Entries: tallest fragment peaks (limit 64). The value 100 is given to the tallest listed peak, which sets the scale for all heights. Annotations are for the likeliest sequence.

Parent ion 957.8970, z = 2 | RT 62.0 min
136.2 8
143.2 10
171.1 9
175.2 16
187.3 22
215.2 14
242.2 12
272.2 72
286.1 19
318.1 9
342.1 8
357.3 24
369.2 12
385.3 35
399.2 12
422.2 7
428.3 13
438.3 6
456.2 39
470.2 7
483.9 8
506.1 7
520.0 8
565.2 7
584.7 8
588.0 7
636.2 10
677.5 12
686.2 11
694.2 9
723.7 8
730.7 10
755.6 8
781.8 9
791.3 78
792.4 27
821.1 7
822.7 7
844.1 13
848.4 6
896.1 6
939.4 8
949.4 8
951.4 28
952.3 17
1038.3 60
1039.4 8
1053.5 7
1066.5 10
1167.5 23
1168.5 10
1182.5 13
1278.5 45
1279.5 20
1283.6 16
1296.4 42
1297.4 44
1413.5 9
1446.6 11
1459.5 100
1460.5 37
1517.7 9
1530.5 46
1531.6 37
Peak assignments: 136.2 is imm(Y) | 175.2 is y1 | 187.3 is a2 | 215.2 is b2 | 272.2 is b3 | 286.1 is y2-H2O | 357.3 is a4 | 385.3 is b4 | 428.3 is a5 | 438.3 is b5-H2O | 456.2 is b5 | 520.0 is y8 2+ | 565.2 is y4 | 584.7 is y9 2+ | 694.2 is y5 | 791.3 is y6 | 792.4 is y6 isotope | 822.7 is y13 2+ | 951.4 is y7 | 952.3 is y7 isotope | 1038.3 is y8 | 1039.4 is y8 isotope | 1167.5 is y9 | 1168.5 is y9 isotope | 1296.4 is y10 | 1459.5 is y11 | 1460.5 is y11 isotope | 1530.5 is y12 | 1531.6 is y12 isotope
Proposed peptides: {"DVGLAYT[Formyl]ESC[Carbamidomethyl]PEC[Carbamidomethyl]TER": "fairly high"}
Modifications: formylation on T7, carbamidomethylation on C10 and carbamidomethylation on C13; Elemental formula: C77H119N21O32S2; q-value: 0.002; Protein match: Vitellogenin 7 precursor (vtg7, A3KMS4); Position in protein: 195-210; Organism: Danio rerio; Neutral mass: 1913.779 Da

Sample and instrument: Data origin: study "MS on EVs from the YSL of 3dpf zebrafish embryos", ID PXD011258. Sample source (organism): Danio rerio. Digestion protease: trypsin. Instrument and fragmentation method: LTQ Orbitrap, HCD. MS2 resolution: low (0.5 m/z tolerance).